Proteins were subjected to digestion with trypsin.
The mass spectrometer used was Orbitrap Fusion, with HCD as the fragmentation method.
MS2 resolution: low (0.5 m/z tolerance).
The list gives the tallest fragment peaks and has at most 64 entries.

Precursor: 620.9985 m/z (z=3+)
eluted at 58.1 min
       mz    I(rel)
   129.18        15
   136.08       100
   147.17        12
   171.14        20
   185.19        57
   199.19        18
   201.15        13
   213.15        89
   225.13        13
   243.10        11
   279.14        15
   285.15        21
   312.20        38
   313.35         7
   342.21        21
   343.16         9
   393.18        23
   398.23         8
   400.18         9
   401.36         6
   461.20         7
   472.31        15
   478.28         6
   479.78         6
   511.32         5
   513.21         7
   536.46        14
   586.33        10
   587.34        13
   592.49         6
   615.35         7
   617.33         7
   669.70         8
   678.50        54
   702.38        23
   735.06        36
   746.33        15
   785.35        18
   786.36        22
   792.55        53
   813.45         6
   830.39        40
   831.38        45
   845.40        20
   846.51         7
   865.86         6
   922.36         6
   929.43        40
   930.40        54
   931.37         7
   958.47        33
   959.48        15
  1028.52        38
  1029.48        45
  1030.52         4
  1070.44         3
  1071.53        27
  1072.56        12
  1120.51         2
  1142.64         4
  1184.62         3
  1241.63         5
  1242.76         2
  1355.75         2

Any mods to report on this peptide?
No modifications to list.

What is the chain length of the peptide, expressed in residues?
Number of residues: 17.

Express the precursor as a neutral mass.
1859.974 Da. Working: subtract the proton mass 1.00728 from the m/z, then multiply by 3.

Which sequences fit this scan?
1. GGYDINGLILVEREGQK, 0.99

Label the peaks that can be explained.
136.08 imm(Y) | 678.50 y12++ | 792.55 y14++ | 735.06 y13++ | 958.47 y8 | 1071.53 y9 | 393.18 b4 | 845.40 y7 | 785.35 b15-NH3++ or b15-H2O++ | 129.18 y1-H2O or y2-H2O++ | 746.33 y6 | 959.48 y8 isotope | 536.46 y9++ | 147.17 y1 | 1072.56 y9 isotope | 846.51 y7 isotope | 461.20 y4 | 617.33 y5 | 479.78 y8++ | 478.28 a5 | 1241.63 y11 | 1184.62 y10 | 1242.76 y11 isotope | 1355.75 y12

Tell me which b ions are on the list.
b4.

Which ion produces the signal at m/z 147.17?
m/z 147.17 corresponds to y1, i.e. the last residue (K), charge 1+.

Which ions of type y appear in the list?
y1, y4, y5, y6, y7, y8, y9, y10, y11, y12, y13 and y14.